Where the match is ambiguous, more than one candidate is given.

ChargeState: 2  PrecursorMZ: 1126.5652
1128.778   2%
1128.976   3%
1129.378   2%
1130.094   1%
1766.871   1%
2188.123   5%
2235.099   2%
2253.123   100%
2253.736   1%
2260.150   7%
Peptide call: LGLSDM[+15.9949]NVYDHELVFGVSLK
Reliability: about even, 60%
Ions assigned:
1766.871 → y15

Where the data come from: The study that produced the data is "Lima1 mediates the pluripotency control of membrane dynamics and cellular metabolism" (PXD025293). Organism: Mus musculus. The sample: treatment: proximity-dependent biotinylation of Lima1 interactors; extract: anti-biotin antibody enrichment of biotinylated peptides. Proteins were cut into peptides with trypsin. Run on timsTOF Pro. The software merged each recognised isotope cluster into one peak at charge 1.